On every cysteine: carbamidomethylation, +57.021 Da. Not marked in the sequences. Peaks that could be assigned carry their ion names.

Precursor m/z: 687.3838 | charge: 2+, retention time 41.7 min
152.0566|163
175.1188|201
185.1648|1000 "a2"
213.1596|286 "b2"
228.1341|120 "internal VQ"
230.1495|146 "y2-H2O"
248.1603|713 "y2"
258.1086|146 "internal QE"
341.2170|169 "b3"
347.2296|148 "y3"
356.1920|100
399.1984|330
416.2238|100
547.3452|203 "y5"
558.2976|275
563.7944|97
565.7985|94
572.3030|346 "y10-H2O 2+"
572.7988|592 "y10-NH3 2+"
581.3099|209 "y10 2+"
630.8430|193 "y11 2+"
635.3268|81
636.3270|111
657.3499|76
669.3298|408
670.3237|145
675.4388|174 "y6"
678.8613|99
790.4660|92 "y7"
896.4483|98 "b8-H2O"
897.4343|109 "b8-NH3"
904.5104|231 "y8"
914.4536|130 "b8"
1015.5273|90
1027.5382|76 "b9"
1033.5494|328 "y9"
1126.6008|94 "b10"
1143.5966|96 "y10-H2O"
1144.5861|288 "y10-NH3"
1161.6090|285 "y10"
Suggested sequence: LVQENDKSLVTK (firm)
PTMs: none
Molecular formula: C59H104N16O21
Mass error: -2.3 ppm
Intensity explained: 73%
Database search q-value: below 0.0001
From protein: Tellurite resistance protein (SPO2986, Q5LP64)
Residues: 251-262
Protein's organism: Ruegeria pomeroyi
Neutral mass: 1372.753 Da
Residues the ladder does not order: T11-K12

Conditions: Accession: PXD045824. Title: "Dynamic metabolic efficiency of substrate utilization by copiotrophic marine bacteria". Species in the dataset: Alteromonas macleodii and Ruegeria pomeroyi DSS-3. Recorded for this sample: strain: DSS-3; material: cells; medium: glucose + acetate. The proteins underwent trypsin digestion. Mass spectrometer: Orbitrap Fusion.